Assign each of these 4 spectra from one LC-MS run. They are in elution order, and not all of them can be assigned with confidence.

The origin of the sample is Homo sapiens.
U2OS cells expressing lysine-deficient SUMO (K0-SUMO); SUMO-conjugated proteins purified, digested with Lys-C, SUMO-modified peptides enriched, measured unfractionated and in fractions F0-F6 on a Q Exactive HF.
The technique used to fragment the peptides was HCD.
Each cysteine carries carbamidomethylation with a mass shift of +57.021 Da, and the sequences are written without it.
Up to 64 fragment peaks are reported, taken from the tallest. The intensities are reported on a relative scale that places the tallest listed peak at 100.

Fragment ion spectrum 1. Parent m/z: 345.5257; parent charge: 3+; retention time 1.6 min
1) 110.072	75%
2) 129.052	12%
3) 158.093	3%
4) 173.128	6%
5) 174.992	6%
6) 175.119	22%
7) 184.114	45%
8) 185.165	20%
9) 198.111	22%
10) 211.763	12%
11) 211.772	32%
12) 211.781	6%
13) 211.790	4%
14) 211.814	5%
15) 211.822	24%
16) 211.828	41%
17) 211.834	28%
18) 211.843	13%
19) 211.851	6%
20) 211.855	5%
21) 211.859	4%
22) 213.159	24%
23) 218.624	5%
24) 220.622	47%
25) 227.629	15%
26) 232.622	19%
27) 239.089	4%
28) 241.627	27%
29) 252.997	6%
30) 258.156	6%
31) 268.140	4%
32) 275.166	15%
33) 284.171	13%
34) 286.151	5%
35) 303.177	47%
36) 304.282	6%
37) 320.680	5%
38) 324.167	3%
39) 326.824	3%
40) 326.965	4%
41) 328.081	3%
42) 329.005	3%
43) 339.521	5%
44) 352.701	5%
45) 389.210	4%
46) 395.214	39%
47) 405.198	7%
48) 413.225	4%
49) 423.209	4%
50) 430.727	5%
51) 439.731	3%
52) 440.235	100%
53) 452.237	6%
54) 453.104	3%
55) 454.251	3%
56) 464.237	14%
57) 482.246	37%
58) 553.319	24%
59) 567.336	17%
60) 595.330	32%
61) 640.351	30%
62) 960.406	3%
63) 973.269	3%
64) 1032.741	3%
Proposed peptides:
* RTHSLHQR [99%]
Calculated mass: 1033.5530 Da; Matched intensity: 59%; Bond coverage: 7 of 7; Protein match: NHS-like protein 3 (NHSL3, Q9P206)
Matched peaks: 110.07 is H immonium | 158.09 is y1-NH3 | 175.12 is y1 | 198.11 is b3²⁺ | 220.62 is y3²⁺ | 232.62 is b4-H2O²⁺ | 241.63 is b4²⁺ | 258.16 is b2 | 286.15 is y2-NH3 | 303.18 is y2 | 320.68 is y5²⁺ | 339.52 is precursor-H2O³⁺ | 389.21 is y6²⁺ | 395.21 is b3 | 423.21 is y3-NH3 | 430.73 is b7²⁺ | 439.73 is y7²⁺ | 440.24 is y3 | 454.25 is a4 | 464.24 is b4-H2O | 482.25 is b4 | 553.32 is y4 | 567.34 is a5 | 595.33 is b5 | 640.35 is y5

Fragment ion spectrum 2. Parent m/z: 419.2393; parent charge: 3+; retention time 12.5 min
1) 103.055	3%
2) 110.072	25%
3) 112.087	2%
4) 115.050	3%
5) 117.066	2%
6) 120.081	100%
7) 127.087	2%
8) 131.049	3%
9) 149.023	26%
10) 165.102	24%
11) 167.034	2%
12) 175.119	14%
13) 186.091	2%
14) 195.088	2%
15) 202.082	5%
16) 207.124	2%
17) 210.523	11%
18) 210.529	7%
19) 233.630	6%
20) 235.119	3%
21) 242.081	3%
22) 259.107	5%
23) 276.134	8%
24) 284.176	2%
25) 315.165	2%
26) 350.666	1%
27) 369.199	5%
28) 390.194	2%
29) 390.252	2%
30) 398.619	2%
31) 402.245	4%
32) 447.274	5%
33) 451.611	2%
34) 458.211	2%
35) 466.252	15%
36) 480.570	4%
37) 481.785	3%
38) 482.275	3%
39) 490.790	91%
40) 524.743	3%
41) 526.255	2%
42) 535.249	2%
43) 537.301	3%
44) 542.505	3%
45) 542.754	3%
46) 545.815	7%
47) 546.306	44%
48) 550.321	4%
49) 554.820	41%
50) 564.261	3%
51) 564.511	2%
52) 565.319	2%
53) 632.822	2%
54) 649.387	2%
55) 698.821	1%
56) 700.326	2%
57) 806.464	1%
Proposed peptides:
* FQSNLVVHRR [99%]
Calculated mass: 1254.6945 Da; Matched intensity: 69%; Bond coverage: 6 of 9; Protein match: BCL11 transcription factor A (BCL11A, Q9H165)
Matched peaks: 110.07 is H immonium | 112.09 is R-NH3 immonium | 120.08 is F immonium | 175.12 is y1 | 202.08 is int(SN) | 259.11 is b2-NH3 | 276.13 is b2 | 284.18 is y4²⁺ | 315.17 is int(SNL) | 390.25 is y6²⁺ | 447.27 is y7²⁺ | 481.79 is y8-H2O²⁺ | 482.28 is y8-NH3²⁺ | 490.79 is y8²⁺ | 545.82 is y9-H2O²⁺ | 546.31 is y9-NH3²⁺ | 550.32 is y4-NH3 | 554.82 is y9²⁺ | 649.39 is y5-NH3

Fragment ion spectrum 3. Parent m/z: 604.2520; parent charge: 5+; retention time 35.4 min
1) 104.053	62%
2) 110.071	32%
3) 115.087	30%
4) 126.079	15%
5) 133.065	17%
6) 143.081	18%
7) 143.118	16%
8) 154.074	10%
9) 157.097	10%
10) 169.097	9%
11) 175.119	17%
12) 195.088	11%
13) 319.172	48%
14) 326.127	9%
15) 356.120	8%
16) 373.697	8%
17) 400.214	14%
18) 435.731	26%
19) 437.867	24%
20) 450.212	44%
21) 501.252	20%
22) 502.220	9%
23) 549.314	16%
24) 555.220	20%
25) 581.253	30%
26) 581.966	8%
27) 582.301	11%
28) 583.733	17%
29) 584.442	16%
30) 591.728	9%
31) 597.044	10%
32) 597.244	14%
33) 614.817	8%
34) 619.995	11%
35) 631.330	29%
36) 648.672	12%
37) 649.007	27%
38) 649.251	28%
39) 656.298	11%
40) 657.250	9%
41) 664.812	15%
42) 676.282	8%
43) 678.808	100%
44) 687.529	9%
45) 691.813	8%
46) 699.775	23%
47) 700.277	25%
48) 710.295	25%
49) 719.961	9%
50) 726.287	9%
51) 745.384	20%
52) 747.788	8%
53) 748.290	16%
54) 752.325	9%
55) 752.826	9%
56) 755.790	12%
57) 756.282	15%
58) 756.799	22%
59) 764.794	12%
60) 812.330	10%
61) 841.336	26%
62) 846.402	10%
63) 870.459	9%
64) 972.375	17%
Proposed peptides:
* AALTHHPAAMSN[+0.9840]GNMNTMGHMMEMMGSR [75%]
* AALTHHPAAMSNGN[+0.9840]MNTMGHMMEMMGSR [15%]
Localization is not certain.
Protein match: Cyclic AMP-responsive element-binding protein 5 (CREB5, Q02930)
Matched peaks, assuming the first: 104.05 is M immonium | 110.07 is H immonium | 115.09 is a2 | 143.08 is b2 | 169.10 is int(PA) | 175.12 is y1 | 195.09 is int(GH) | 319.17 is y3 | 326.13 is int(MGH) | 400.21 is b8²⁺ | 435.73 is b9²⁺ | 450.21 is y4 | 501.25 is b10²⁺ | 555.22 is y9²⁺ | 581.25 is y5 | 583.73 is y10²⁺ | 631.33 is b6 | 649.25 is y11²⁺ | 678.81 is b14-H2O²⁺ | 699.78 is y12²⁺ | 700.28 is y12²⁺ M+1 | 710.30 is y6 | 747.79 is y13-H2O²⁺ | 748.29 is y13-NH3²⁺ | 756.80 is y13²⁺ | 841.34 is y7 | 870.46 is b9 | 972.38 is y8

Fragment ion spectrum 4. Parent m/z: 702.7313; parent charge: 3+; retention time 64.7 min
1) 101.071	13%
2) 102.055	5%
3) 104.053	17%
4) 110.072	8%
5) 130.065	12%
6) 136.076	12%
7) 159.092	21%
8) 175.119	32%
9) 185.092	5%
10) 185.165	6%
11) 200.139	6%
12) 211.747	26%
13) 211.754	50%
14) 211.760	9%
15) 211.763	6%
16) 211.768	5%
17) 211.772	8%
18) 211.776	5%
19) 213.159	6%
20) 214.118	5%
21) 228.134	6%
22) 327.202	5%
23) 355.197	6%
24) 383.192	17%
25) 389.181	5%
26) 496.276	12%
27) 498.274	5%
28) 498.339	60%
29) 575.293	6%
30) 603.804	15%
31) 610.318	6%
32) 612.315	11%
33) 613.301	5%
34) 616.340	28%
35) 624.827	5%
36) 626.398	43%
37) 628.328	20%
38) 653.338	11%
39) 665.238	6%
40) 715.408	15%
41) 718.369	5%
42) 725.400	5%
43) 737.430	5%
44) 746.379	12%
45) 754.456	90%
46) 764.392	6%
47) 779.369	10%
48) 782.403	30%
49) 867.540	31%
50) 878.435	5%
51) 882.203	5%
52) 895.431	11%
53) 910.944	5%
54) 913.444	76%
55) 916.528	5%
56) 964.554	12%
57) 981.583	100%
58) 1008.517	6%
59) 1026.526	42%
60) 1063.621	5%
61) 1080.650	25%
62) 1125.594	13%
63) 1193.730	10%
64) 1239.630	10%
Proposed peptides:
* QTGLLDPGMLVNIQQPLIR [99%]
Calculated mass: 2105.1667 Da; Matched intensity: 69%; Bond coverage: 10 of 18; Protein match: Nuclear receptor subfamily 2 group C member 2 (NR2C2, P49116)
Matched peaks: 101.07 is a1 | 104.05 is M immonium | 175.12 is y1 | 185.17 is int(LV-CO) | 200.14 is int(NI-CO) | 213.16 is int(LV) | 214.12 is int(VN) | 228.13 is int(NI) | 327.20 is int(LVN) | 383.19 is b4-NH3 | 496.28 is b5-NH3 | 498.27 is int(PGMLV) | 498.34 is y4 | 610.32 is b6-H2O | 612.32 is int(PGMLVN) | 626.40 is y5 | 628.33 is b6 | 737.43 is y6-NH3 | 754.46 is y6 | 764.39 is b8-H2O | 782.40 is b8 | 867.54 is y7 | 895.43 is b9-H2O | 913.44 is b9 | 964.55 is y8-NH3 | 981.58 is y8 | 1008.52 is b10-H2O | 1026.53 is b10 | 1063.62 is y9-NH3 | 1080.65 is y9 | 1125.59 is b11 | 1193.73 is y10 | 1239.63 is b12